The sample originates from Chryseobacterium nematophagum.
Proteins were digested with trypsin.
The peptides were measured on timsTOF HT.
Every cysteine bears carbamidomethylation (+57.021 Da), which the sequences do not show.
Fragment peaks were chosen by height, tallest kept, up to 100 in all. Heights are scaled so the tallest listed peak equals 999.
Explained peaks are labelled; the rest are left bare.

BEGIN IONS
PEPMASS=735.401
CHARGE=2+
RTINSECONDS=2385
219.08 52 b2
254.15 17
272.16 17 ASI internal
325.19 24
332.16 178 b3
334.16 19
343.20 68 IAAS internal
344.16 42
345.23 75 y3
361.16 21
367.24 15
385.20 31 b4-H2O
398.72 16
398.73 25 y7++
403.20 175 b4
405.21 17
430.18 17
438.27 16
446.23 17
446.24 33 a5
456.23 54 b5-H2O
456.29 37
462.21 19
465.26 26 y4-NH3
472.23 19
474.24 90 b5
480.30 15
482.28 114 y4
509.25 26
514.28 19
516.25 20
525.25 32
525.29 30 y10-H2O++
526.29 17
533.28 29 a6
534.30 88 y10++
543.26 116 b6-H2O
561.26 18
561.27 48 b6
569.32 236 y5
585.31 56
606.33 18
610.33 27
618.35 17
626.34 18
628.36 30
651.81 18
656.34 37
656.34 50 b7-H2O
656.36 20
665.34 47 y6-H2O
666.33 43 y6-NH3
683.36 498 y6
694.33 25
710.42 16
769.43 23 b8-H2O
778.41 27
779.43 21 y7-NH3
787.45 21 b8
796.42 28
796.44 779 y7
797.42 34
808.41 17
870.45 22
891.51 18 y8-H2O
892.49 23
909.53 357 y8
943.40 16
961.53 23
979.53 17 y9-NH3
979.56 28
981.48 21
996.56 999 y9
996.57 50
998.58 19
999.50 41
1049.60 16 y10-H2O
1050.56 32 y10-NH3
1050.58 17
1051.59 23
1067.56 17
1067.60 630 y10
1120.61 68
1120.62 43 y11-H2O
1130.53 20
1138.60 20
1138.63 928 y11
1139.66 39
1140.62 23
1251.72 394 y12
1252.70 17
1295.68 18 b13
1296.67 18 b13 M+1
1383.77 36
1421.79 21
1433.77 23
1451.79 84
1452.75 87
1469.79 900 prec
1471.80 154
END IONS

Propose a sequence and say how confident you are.
SMIAASILNSHGIR
Estimated probability: 99%

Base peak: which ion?
The peak at m/z 996.56 belongs to y9, i.e. the last 9 residues (SILNSHGIR), charge 1+.

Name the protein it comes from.
MBL fold metallo-hydrolase (D1632_01375, A0A3M7LD35), residues 426 to 439; number of other genes with the same peptide: 1.

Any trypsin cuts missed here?
Missed cleavages: none.